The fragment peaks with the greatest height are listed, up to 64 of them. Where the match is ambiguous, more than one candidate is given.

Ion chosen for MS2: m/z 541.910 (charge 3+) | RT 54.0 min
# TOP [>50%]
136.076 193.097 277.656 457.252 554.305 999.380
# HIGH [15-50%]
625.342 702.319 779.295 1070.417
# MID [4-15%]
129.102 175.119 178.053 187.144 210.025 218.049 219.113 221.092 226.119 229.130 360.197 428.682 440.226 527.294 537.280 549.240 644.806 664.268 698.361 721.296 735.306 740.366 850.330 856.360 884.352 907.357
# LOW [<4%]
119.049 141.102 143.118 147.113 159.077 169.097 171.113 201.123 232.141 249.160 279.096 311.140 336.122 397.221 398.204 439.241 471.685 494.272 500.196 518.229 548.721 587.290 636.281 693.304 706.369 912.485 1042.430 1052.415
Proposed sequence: GYDDRGGYDAPPQGR
Confidence: firm
Also possible: n/a
Mods: none
Elemental formula: C68H98N22O25
Theoretical neutral mass: 1622.7073 Da
Backbone bonds with an ion: 12 of 14
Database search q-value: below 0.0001
Peak annotations: 136.08 [imm. Y] | 141.10 [int(AP-28)] | 169.10 [int(AP)] | 175.12 [y(1)] | 193.10 [a(2)] | 221.09 [b(2)] | 226.12 [int(PQ)] | 229.13 [y(4)^2] | 232.14 [y(2)] | 277.66 [y(5)^2] | 279.10 [int(YD)] | 336.12 [b(3)] | 360.20 [y(3)] | 439.24 [y(4)-18] | 440.23 [y(4)-17] | 457.25 [y(4)] | 500.20 [b(9)^2] | 537.28 [y(5)-17] | 554.31 [y(5)] | 587.29 [y(11)^2] | 625.34 [y(6)] | 644.81 [y(12)^2] | 664.27 [b(6)] | 702.32 [y(13)^2] | 721.30 [b(7)] | 740.37 [y(7)] | 856.36 [a(8)] | 884.35 [b(8)] | 999.38 [b(9)] | 1052.42 [b(10)-18] | 1070.42 [b(10)]

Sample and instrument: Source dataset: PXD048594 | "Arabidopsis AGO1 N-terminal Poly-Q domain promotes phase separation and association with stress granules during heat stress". The origin of the sample is Arabidopsis thaliana. Experimental condition: material: seedlings, GFP immunoprecipitate. For digestion, trypsin was used. The peptides were measured on Q Exactive Plus.